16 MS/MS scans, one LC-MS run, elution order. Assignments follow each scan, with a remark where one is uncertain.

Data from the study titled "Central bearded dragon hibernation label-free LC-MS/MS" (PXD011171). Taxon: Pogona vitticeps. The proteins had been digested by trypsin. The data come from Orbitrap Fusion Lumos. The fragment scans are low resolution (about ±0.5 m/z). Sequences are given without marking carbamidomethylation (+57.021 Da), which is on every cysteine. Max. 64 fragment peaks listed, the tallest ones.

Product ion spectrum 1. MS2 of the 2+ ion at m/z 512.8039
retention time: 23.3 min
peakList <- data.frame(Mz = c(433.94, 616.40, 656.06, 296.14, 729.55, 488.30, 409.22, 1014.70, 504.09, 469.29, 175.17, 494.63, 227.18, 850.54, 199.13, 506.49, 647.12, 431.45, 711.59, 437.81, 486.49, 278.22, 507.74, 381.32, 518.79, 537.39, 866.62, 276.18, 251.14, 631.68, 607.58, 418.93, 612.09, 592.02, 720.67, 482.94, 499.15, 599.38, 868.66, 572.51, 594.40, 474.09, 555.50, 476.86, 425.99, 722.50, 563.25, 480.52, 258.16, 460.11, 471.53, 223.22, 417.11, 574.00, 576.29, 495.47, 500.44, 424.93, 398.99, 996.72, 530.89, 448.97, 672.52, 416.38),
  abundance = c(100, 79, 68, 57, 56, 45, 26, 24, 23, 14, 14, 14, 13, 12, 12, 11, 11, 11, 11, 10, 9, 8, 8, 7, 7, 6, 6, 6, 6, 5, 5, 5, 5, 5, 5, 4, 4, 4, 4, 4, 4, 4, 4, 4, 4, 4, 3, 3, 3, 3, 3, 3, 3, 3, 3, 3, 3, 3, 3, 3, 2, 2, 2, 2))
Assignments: 175.17 y(1) | 278.22 b(3)-18 | 296.14 b(3) | 409.22 b(4) | 433.94 y(7)^2 | 504.09 prec-18^2 | 537.39 a(5) | 599.38 y(5)-17 | 616.40 y(5) | 711.59 y(6)-18 | 729.55 y(6) | 850.54 b(8) | 866.62 y(7)
Proposed sequence: ASHLRTLAR (prob. 0.85)

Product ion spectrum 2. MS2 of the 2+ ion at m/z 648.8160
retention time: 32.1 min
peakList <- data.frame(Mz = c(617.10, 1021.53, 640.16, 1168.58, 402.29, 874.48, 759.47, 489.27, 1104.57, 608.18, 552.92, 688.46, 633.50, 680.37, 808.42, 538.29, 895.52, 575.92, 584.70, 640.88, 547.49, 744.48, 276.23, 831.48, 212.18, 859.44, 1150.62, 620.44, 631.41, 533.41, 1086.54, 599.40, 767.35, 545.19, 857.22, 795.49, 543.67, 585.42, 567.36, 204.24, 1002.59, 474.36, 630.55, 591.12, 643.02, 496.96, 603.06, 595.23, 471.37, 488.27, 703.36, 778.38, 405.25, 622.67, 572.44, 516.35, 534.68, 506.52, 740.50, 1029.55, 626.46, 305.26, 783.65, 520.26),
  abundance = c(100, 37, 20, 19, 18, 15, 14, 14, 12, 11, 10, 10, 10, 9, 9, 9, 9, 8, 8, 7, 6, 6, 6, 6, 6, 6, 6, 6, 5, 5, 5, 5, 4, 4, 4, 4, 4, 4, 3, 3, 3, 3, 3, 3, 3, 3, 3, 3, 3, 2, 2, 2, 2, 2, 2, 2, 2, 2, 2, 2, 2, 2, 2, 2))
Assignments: 204.24 y(2) | 276.23 b(2) | 305.26 y(3) | 402.29 y(4) | 405.25 b(3)-18 | 471.37 y(5)-18 | 489.27 y(5) | 520.26 b(4)-18 | 538.29 b(4) | 599.40 y(6)-18 | 640.16 prec-18^2 | 680.37 b(6) | 688.46 y(7) | 759.47 y(8) | 808.42 b(7) | 874.48 y(9) | 895.52 b(8) | 1021.53 y(10) | 1168.58 y(11)
Proposed sequence: KM[+15.9949]FDAAKSPTGQ (prob. 0.99)

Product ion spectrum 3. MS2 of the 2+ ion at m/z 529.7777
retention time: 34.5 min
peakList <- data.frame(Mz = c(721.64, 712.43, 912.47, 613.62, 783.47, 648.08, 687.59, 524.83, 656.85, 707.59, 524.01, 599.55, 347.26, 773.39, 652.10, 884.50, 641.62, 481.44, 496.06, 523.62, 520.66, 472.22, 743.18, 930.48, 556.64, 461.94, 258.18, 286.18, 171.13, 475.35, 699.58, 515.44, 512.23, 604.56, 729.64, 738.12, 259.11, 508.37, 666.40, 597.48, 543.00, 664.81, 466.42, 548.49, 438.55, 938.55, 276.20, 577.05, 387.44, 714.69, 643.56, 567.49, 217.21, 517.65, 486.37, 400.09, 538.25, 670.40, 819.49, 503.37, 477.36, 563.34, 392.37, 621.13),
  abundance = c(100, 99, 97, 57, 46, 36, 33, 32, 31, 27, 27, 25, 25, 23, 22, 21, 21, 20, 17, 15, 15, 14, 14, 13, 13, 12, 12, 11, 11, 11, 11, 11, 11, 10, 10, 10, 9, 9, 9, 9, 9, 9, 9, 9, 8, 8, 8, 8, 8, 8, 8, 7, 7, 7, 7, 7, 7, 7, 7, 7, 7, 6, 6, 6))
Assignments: 258.18 a(2) or y(2)-18 | 276.20 y(2) | 286.18 b(2) | 347.26 y(3) | 387.44 y(7)^2 | 392.37 b(7)^2 | 520.66 prec-18^2 | 563.34 y(5) | 597.48 b(5) | 712.43 b(6) | 773.39 y(7) | 783.47 b(7) | 884.50 a(8) | 912.47 b(8)
Proposed sequence: [+42.0106]-SRPLTDAEK (prob. 0.99)

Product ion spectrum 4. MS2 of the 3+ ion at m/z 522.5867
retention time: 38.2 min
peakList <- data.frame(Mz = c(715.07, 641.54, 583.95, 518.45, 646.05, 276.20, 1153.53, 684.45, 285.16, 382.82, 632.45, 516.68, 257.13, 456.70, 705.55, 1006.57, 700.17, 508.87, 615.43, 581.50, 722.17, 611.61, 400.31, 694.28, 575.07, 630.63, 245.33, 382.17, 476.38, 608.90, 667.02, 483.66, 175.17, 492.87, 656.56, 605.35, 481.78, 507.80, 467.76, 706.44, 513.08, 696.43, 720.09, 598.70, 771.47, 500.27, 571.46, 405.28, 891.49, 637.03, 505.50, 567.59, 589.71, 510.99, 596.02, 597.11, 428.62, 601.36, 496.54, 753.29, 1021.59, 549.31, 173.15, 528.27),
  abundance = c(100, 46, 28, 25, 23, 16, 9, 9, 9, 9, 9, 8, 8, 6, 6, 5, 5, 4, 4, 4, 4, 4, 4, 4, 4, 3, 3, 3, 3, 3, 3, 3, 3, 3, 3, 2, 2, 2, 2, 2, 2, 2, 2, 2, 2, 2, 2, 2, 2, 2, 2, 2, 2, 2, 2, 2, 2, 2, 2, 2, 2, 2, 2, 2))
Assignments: 175.17 y(1) | 276.20 y(2) | 285.16 b(2) | 400.31 b(3) | 405.28 y(3) | 476.38 y(7)^2 | 518.45 y(4) | 581.50 b(9)^2 | 583.95 y(9)^2 | 632.45 y(5) | 641.54 y(10)^2 | 646.05 b(10)^2 | 696.43 b(11)^2 | 715.07 y(11)^2
Proposed sequence: HFDQSYRNIETR (prob. 0.99)

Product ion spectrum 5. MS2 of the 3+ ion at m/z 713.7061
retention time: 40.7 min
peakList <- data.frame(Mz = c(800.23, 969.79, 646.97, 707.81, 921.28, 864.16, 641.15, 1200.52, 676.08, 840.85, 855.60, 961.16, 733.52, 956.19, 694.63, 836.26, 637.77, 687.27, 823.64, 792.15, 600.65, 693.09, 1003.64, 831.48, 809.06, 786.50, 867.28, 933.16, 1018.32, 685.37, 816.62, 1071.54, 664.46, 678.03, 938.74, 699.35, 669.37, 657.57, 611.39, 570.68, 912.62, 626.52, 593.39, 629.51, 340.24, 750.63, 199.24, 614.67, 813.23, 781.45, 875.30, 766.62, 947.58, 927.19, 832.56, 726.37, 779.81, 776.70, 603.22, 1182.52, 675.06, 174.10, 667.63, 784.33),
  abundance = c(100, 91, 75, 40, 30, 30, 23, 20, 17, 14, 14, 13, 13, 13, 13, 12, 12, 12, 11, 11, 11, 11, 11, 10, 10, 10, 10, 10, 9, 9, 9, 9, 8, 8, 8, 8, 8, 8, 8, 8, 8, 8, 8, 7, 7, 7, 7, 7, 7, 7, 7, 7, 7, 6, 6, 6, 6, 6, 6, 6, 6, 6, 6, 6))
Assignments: 174.10 a(2) | 614.67 y(16)^3 | 637.77 y(11)^2 | 646.97 y(17)^3 | 676.08 y(18)^3 | 687.27 y(12)^2 | 707.81 prec-18^3 | 733.52 y(6) | 766.62 b(7) | 800.23 y(14)^2 | 864.16 y(15)^2 | 921.28 y(16)^2 | 969.79 y(17)^2 | 1003.64 y(9)
Proposed sequence: NSPNQPQVRDGNVGYPKLR (prob. 0.99)

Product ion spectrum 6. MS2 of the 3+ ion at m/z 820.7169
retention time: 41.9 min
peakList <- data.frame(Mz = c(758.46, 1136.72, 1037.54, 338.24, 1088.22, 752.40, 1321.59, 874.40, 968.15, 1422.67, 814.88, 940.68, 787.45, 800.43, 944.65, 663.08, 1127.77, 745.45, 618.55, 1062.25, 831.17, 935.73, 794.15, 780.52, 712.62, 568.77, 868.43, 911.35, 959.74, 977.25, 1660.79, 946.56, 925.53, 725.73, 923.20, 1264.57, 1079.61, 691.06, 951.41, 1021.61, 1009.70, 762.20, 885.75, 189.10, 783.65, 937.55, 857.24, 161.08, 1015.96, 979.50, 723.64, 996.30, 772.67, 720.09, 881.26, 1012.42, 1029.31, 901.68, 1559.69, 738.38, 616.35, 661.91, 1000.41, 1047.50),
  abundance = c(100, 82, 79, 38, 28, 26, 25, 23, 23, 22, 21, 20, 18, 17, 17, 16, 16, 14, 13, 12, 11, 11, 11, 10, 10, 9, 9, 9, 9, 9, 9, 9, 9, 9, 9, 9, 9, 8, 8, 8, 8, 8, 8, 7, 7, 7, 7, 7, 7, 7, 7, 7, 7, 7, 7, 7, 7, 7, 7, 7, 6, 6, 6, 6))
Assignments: 161.08 a(2) | 189.10 b(2) | 338.24 y(2) | 568.77 y(8)^2 | 616.35 y(4) | 663.08 b(13)^2 | 712.62 b(14)^2 | 725.73 y(18)^3 | 745.45 y(5) | 758.46 y(19)^3 | 780.52 y(12)^2 | 787.45 y(20)^3 | 794.15 b(15)^2 | 800.43 b(8) | 814.88 prec-18^3 | 831.17 y(13)^2 | 874.40 y(6) | 901.68 b(9) | 923.20 b(17)^2 | 935.73 y(15)-18^2 | 944.65 y(15)^2 | 1021.61 b(10)-17 | 1037.54 y(7) or y(17)^2 | 1062.25 b(19)^2 | 1088.22 y(18)^2 | 1127.77 y(19)-18^2 | 1136.72 y(19)^2 | 1264.57 y(9) | 1321.59 y(10) | 1422.67 y(11) | 1559.69 y(12) | 1660.79 y(13)
Proposed sequence: TSPTGEKVTHTGQVYEEYDYR (prob. 0.99)

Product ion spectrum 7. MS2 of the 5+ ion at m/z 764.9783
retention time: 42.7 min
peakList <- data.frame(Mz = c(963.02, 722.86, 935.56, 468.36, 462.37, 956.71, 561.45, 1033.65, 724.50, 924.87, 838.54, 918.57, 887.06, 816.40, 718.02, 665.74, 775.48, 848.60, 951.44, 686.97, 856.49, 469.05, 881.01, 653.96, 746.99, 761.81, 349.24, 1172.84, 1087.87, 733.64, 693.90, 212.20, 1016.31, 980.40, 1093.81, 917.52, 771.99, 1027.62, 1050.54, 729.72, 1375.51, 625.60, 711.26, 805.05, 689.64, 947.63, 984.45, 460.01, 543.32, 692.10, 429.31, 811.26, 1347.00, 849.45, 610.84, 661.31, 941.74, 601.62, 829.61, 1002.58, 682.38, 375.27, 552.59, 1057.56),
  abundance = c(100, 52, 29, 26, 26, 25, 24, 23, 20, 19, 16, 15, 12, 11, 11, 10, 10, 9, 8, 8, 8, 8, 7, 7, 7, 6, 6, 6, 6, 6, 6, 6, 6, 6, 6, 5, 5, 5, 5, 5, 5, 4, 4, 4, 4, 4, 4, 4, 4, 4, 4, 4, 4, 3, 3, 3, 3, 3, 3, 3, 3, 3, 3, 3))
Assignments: nothing assigned
Proposed sequence: none found

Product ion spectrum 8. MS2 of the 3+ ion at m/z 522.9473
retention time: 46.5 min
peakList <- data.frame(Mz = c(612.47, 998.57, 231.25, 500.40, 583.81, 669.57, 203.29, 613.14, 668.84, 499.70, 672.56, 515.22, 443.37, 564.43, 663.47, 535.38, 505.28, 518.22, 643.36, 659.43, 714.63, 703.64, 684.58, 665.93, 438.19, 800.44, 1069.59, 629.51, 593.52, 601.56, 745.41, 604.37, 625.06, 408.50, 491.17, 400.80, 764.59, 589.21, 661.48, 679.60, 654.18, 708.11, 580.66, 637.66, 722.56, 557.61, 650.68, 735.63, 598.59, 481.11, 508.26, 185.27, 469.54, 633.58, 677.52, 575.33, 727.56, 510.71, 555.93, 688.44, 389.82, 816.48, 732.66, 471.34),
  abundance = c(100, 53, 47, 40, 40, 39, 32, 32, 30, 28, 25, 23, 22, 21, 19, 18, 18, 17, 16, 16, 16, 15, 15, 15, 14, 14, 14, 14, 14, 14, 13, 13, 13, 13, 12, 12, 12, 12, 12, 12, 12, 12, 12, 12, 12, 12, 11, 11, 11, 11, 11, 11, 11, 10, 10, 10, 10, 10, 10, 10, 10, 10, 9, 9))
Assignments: 203.29 a(2) | 231.25 b(2) | 400.80 y(7)^2 | 535.38 y(10)^2 | 564.43 y(5) | 580.66 b(12)^2 | 583.81 y(11)^2 | 612.47 y(12)^2 | 637.66 b(13)^2 | 663.47 y(6) | 668.84 y(13)^2 | 800.44 y(7) | 998.57 y(9) | 1069.59 y(10)
Proposed sequence: TEIGPAPTHVGVNFK (prob. 0.99)

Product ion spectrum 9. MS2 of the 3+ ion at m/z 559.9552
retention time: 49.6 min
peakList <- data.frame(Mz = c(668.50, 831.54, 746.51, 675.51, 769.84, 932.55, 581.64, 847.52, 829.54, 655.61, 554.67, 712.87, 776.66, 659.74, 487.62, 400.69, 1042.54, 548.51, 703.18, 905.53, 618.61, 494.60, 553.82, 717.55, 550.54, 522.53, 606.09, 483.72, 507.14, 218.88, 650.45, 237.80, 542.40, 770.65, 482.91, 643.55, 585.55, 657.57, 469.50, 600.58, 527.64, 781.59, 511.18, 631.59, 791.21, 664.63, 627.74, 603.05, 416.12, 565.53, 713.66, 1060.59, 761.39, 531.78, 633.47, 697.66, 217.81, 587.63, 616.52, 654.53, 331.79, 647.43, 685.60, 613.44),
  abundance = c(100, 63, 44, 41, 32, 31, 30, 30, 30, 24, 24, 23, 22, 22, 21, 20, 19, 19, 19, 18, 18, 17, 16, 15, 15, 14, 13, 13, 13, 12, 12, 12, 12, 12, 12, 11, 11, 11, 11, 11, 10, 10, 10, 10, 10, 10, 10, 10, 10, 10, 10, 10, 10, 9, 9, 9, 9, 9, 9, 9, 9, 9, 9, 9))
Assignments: 469.50 b(5)-18 | 487.62 b(5) | 494.60 y(4) | 581.64 y(5) | 618.61 b(6) | 657.57 b(7)-18 | 668.50 y(6) | 675.51 b(7) | 746.51 b(8) | 831.54 y(7) | 847.52 b(9) | 932.55 y(8) | 1060.59 y(10)
Proposed sequence: KALSSMGATYSSYLAK (prob. 0.99)

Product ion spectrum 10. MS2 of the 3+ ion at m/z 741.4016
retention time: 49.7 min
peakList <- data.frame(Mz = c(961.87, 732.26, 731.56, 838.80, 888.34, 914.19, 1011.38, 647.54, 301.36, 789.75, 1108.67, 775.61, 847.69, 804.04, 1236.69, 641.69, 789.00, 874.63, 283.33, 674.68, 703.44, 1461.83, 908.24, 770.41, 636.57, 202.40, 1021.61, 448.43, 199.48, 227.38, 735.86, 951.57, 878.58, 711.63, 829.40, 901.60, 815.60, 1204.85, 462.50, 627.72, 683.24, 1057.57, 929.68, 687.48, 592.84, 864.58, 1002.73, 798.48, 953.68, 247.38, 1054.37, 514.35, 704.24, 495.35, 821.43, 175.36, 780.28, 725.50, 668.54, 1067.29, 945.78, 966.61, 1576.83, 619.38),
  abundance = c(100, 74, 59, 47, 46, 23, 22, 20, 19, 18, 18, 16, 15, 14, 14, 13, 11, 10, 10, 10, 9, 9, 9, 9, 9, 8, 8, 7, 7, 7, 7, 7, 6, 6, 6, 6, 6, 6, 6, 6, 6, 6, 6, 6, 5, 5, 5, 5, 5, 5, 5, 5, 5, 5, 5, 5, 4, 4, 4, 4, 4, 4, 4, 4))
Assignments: 175.36 y(1) | 202.40 b(2) | 283.33 b(3)-18 | 301.36 b(3) | 448.43 b(4) | 641.69 y(17)^3 | 647.54 y(6) | 683.24 y(12)^2 | 731.56 y(13)^2 | 775.61 y(7) | 838.80 y(15)^2 | 874.63 y(8) | 888.34 y(16)^2 | 908.24 b(17)-18^2 | 961.87 y(17)^2 | 1011.38 y(18)^2 | 1021.61 y(9) | 1108.67 y(10) | 1236.69 y(11) | 1461.83 y(13) | 1576.83 y(14)
Proposed sequence: NSVFVVDPKQSFVKGTVQSR (prob. 0.99)

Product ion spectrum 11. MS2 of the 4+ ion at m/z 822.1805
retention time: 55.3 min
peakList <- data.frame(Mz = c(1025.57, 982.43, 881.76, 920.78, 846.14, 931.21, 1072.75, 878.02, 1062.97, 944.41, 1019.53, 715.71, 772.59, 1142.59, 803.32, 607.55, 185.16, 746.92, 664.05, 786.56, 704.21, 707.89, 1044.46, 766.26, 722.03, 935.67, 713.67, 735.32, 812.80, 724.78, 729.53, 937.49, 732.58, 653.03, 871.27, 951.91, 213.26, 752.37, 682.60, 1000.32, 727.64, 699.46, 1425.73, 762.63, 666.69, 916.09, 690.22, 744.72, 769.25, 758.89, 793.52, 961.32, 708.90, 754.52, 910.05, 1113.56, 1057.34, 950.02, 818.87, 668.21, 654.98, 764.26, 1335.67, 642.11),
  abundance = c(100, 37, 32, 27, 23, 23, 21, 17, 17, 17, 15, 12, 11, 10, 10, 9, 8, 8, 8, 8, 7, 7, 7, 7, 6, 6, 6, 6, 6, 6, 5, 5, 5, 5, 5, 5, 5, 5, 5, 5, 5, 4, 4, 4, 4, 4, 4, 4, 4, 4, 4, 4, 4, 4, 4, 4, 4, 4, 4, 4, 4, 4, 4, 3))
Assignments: nothing assigned
Proposed sequence: no reliable match

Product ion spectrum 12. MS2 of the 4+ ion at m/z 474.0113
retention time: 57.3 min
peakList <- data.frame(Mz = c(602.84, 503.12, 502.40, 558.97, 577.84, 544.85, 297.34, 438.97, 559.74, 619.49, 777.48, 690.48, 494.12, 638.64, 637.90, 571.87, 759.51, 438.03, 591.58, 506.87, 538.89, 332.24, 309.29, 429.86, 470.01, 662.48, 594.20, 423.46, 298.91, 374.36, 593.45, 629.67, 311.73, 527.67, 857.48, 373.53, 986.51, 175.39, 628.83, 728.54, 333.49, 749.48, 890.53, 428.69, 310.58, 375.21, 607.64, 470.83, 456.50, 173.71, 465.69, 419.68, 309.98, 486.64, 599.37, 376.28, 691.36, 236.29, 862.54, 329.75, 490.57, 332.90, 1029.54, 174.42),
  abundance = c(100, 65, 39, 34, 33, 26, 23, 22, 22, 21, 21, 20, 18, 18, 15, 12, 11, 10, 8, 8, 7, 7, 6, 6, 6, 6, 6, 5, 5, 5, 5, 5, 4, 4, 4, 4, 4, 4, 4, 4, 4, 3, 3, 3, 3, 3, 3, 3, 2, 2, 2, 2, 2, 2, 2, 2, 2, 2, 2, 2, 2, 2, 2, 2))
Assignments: 438.03 y(7)^2 | 502.40 y(8)^2 | 558.97 y(9)^2 | 619.49 b(5) | 637.90 y(11)^2 | 690.48 b(6) | 691.36 b(6) 13C | 759.51 b(7)-18 | 777.48 b(7) | 890.53 b(8)
Proposed sequence: YVRSLASLEEELRTAR (prob. 0.99)

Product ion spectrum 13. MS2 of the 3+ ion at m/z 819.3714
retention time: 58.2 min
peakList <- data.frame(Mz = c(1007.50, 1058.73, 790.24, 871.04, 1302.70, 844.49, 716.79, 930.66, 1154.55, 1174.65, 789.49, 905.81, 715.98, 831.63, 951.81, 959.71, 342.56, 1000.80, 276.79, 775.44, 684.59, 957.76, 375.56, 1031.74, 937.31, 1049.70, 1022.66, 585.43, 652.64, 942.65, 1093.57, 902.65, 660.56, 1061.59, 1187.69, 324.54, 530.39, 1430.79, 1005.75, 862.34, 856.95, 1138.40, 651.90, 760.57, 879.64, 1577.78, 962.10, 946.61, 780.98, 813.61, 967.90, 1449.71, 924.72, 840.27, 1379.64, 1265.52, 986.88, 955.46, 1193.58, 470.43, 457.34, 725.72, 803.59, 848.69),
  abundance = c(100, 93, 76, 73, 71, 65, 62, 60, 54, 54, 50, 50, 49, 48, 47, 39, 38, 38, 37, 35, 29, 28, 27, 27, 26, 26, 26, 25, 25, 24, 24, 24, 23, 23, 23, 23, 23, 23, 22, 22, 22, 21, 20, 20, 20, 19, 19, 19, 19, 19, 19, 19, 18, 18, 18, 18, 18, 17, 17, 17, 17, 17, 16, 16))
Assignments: 470.43 y(3) | 530.39 b(10)^2 | 585.43 y(4) | 651.90 b(12)^2 | 725.72 b(13)^2 | 760.57 b(7) | 803.59 a(8) | 831.63 b(8) | 844.49 y(6) | 902.65 a(9) | 930.66 b(9) | 1007.50 y(7) | 1154.55 y(8) | 1174.65 b(11) | 1265.52 y(9)-17 | 1302.70 b(12) | 1379.64 y(10)-18 | 1449.71 b(13)
Proposed sequence: LGGQRFTAVEDQFYCVDCYK (prob. 0.99)

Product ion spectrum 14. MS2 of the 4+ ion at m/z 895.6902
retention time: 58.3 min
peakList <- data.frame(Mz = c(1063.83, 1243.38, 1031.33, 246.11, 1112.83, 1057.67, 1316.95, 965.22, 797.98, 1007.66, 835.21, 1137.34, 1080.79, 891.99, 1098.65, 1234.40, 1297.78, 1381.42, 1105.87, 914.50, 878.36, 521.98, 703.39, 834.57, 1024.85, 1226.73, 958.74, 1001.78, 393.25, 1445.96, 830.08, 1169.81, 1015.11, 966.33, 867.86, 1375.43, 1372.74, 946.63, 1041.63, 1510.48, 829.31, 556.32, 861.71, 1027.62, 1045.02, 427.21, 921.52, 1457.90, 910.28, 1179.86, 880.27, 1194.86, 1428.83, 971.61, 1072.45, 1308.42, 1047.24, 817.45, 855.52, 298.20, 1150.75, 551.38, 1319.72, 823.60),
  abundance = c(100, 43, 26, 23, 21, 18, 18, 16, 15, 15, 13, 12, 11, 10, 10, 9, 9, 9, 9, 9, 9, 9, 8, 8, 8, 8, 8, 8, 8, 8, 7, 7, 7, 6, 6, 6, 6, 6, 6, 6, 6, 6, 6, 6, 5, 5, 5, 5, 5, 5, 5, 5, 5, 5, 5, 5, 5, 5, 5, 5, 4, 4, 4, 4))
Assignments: nothing assigned
Proposed sequence: no peptide assigned

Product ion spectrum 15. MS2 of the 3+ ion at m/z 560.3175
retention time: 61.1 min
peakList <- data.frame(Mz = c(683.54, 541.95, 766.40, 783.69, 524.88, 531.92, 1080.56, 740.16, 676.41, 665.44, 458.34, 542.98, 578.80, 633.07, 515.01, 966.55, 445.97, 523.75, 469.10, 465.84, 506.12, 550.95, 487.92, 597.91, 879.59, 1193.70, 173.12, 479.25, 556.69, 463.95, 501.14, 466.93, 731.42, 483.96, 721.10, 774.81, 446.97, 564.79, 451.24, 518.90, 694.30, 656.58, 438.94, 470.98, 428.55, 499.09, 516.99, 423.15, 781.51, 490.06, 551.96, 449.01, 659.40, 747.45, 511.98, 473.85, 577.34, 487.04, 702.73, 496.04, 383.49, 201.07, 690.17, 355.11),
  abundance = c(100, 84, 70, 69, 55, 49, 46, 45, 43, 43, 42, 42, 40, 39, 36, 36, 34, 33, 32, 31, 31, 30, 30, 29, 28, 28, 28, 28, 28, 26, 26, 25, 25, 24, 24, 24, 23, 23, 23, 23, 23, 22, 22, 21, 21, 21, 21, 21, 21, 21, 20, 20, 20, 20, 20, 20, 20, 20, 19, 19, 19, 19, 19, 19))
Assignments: 173.12 a(2) | 201.07 b(2) | 479.25 y(4) | 483.96 y(9)^2 | 633.07 y(12)^2 | 665.44 y(6) | 683.54 y(13)^2 | 740.16 y(14)^2 | 766.40 y(7) | 783.69 y(15)^2 | 879.59 y(8) | 966.55 y(9) | 1080.56 y(10) | 1193.70 y(11)
Proposed sequence: LSITALNSLTGEFKGK (prob. 0.99)

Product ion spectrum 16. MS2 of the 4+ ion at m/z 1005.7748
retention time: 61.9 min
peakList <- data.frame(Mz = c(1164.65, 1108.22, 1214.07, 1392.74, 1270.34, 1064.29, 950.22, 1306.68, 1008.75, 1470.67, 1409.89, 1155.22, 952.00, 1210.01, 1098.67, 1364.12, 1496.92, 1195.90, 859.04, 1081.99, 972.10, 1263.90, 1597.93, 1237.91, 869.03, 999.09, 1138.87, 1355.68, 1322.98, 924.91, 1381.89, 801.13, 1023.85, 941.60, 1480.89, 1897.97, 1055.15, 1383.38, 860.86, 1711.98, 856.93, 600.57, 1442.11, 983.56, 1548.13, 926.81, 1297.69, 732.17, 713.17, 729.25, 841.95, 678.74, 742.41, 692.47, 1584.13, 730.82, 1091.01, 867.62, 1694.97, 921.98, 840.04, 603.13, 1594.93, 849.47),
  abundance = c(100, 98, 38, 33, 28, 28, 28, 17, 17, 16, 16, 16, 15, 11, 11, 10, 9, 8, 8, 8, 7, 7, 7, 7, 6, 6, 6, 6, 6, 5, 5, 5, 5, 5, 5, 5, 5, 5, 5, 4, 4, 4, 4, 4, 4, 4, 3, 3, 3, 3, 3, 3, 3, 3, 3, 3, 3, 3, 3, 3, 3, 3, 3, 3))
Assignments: 1138.87 b(13) | 1164.65 b(35)^3 | 1210.01 y(10) | 1237.91 b(14) | 1322.98 y(11) | 1364.12 y(24)^2 | 1381.89 a(16) | 1409.89 y(12) or b(16) | 1442.11 y(26)^2 | 1470.67 y(27)^2 | 1496.92 y(13) | 1584.13 y(30)^2 | 1597.93 y(14) | 1711.98 y(15) | 1897.97 y(17)
Proposed sequence: LTPGGKATQAGVGVGDWVLSIDGENTSSLTHIEAQNKIR (prob. 0.99)